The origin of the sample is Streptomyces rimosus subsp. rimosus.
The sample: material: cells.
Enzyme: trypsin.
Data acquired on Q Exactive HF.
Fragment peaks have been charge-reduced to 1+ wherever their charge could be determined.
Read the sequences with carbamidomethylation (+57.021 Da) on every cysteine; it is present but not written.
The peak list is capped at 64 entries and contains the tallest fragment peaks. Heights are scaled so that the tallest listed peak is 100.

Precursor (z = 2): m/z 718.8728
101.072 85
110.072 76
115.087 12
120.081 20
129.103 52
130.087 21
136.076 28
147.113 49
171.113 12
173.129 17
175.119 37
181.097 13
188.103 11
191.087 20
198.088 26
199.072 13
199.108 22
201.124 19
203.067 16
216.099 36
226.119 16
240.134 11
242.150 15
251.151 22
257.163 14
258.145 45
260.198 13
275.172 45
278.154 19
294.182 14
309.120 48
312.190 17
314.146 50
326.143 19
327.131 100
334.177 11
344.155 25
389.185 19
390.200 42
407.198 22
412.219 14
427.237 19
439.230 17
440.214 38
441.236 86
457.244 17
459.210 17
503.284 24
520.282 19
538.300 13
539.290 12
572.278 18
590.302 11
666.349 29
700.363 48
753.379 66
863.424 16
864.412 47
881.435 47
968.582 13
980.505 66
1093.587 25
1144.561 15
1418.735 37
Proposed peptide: QSQLVQSYIDQK
Probability correct: 99%
Mass error: +0.2 ppm
Cleavages seen: 10 of 11
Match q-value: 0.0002
Protein: D-ribose transporter subunit RbsB (SRIMR7_07695, A0ABY3YVJ3)
Location: 88-99
Order not shown by the fragments: Q1-S2
Annotation:
101.072 85 a1
110.072 76 unknown
115.087 12 unknown
120.081 20 unknown
129.103 52 y1-H2O
130.087 21 y1-NH3
136.076 28 imm Y
147.113 49 y1
171.113 12 unknown
173.129 17 unknown
175.119 37 unknown
181.097 13 unknown
188.103 11 a2
191.087 20 unknown
198.088 26 b2-H2O
199.072 13 b2-NH3
199.108 22 unknown
201.124 19 unknown
203.067 16 unknown
216.099 36 b2
226.119 16 unknown
240.134 11 unknown
242.150 15 int QL
251.151 22 unknown
257.163 14 y2-H2O
258.145 45 y2-NH3
260.198 13 unknown
275.172 45 y2
278.154 19 unknown
294.182 14 unknown
309.120 48 unknown
312.190 17 unknown
314.146 50 unknown
326.143 19 b3-H2O
327.131 100 b3-NH3
334.177 11 unknown
344.155 25 b3
389.185 19 unknown
390.200 42 y3
407.198 22 unknown
412.219 14 unknown
427.237 19 unknown
439.230 17 b4-H2O
440.214 38 b4-NH3
441.236 86 unknown
457.244 17 b4
459.210 17 unknown
503.284 24 y4
520.282 19 unknown
538.300 13 b5-H2O
539.290 12 unknown
572.278 18 unknown
590.302 11 unknown
666.349 29 y5
700.363 48 unknown
753.379 66 y6
863.424 16 y7-H2O
864.412 47 y7-NH3
881.435 47 y7
968.582 13 unknown
980.505 66 y8
1093.587 25 y9
1144.561 15 b10-H2O
1418.735 37 unknown